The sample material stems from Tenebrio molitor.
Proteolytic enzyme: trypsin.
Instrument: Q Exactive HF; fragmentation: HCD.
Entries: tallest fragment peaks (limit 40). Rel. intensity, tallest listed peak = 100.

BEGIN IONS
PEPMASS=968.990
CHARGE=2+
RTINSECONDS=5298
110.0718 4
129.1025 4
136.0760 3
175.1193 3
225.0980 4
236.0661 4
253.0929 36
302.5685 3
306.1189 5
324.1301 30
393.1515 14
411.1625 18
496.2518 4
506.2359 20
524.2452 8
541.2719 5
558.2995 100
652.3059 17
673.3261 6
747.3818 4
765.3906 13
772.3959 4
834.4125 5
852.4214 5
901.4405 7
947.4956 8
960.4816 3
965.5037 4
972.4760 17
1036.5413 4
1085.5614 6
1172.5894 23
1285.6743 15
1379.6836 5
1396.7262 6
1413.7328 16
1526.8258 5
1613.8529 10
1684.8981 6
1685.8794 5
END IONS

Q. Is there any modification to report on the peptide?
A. No.

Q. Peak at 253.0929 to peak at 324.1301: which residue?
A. Between the peaks lies a gap of 71.0372, matching alanine (A), for which the residue mass is 71.0371.

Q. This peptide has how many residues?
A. Residue count: 18.

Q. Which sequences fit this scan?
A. DHASIQLSIAEVDPQTGR, 0.99

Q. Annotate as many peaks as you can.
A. immonium H (110.0718), y_1 (175.1193), a_2 (225.0980), b_2 (253.0929), b_3-18 (306.1189), b_3 (324.1301), b_4-18 (393.1515), b_4 (411.1625), a_5 (496.2518), b_5-18 (506.2359), b_5 (524.2452), y_5-17 (541.2719), y_5 (558.2995), b_6 (652.3059), y_6 (673.3261), b_7-18 (747.3818), b_7 (765.3906), y_7 (772.3959), b_8-18 (834.4125), b_8 (852.4214), y_8 (901.4405), b_9-18 (947.4956), precursor-17(2+) (960.4816), b_9 (965.5037), y_9 (972.4760), b_10 (1036.5413), y_10 (1085.5614), y_11 (1172.5894), y_12 (1285.6743), b_13 (1379.6836), y_13 (1413.7328), y_14 (1526.8258), y_15 (1613.8529), y_16 (1684.8981)

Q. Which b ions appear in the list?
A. b2, b3, b4, b5, b6, b7, b8, b9, b10 and b13.